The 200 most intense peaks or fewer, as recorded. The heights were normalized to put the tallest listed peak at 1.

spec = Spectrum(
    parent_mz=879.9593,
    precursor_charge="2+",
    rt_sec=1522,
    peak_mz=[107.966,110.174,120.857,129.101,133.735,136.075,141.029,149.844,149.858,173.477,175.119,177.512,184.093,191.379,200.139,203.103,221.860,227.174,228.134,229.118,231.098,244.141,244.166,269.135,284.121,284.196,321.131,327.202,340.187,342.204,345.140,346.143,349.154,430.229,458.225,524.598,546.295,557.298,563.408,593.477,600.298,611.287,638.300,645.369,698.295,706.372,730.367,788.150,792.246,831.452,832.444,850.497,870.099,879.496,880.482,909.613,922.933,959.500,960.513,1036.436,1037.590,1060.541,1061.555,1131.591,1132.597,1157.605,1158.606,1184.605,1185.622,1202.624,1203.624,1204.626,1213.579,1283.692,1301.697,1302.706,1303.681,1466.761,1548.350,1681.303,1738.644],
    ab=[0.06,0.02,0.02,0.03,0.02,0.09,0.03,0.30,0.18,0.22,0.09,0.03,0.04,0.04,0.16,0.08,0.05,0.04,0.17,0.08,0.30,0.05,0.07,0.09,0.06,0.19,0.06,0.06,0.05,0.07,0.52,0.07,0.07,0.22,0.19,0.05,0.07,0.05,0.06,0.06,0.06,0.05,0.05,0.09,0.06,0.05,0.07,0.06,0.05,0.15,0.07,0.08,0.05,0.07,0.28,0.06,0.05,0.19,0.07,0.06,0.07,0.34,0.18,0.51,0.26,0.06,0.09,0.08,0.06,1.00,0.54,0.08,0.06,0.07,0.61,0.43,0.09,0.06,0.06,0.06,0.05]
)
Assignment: TENIVAATQWVK[GG]ER, 0.99
Modifications: a diglycine remnant of ubiquitin on K12 | Share of listed intensity explained: 62% | Backbone bonds with an ion: 11 of 13 | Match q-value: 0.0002 | Protein: Cis-retinol/3alpha hydroxysterol short-chain dehydrogenase-like protein (Rdh16f2, Q8K3M1) | Protein positions: 87-100 | Protein's organism: Mus musculus | Order taken from the database: T1-E2, K12-E13
Peaks accounted for: {"175.119": "y1", "200.139": "NI-CO internal", "203.103": "a2", "228.134": "NI internal", "231.098": "b2", "284.196": "IVA internal", "327.202": "NIV internal", "345.140": "b3", "346.143": "b3 isotope", "430.229": "a4", "458.225": "b4", "546.295": "y3", "557.298": "b5", "645.369": "y4", "831.452": "y5", "959.500": "y6", "1060.541": "y7", "1131.591": "y8", "1132.597": "y8 isotope", "1184.605": "y9-H2O", "1202.624": "y9", "1203.624": "y9 isotope", "1204.626": "y9 2nd isotope", "1283.692": "y10-H2O", "1301.697": "y10", "1302.706": "y10 isotope"}

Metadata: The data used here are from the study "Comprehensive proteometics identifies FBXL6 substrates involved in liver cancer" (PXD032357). Source organism: Mus musculus. Sample details: material: liver tissue; health: tumour-adjacent tissue. The protein sample was treated with trypsin for digestion. Fragment spectra were generated by HCD and measured on Orbitrap Fusion.